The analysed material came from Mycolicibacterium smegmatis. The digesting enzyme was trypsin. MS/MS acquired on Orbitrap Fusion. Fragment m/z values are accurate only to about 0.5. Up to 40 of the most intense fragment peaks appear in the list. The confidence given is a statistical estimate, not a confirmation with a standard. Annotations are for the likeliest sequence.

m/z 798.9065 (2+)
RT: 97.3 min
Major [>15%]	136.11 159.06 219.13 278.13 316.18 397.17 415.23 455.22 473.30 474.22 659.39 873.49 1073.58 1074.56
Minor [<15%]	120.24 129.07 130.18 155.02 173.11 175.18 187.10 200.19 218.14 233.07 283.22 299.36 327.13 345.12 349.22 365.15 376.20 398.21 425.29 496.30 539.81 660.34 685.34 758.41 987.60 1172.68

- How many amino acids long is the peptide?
  The peptide has 15 residues.

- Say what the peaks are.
  y2 +AK = 218.14 | y4 +GT = 376.20 | y5 +P = 473.30 | y6 +W = 659.39 | y7 +V = 758.41 | y8 +D = 873.49 | y10 +SL = 1073.58 | y11 +V = 1172.68 | b3 +GGY = 278.13 | b4 +F = 425.29 | y1-H2O = 129.07 | y1-NH3 = 130.18 | y2-H2O = 200.19 | y5-H2O = 455.22 | a4 = 397.17 | a5 = 496.30 | imm F = 120.24 | imm Y = 136.11 | imm W = 159.06 | y5 isotope = 474.22 | y6 isotope = 660.34 | y10 isotope = 1074.56

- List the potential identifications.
  GGYFVSLDVWPGTAK
Estimated confidence: 0.99
Runners-up: none close

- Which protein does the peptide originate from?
  Putative aminotransferase MSMEG_6286/MSMEI_6121 (MSMEG_6286, A0R5R7), residues 348 to 362.

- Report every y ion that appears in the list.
  y2, y4, y5, y6, y7, y8, y10 and y11.

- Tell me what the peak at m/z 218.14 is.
  The peak at m/z 218.14 is the ion y2, which here means the last 2 residues (AK), charge 1+.

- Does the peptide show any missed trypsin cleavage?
  Count: 0.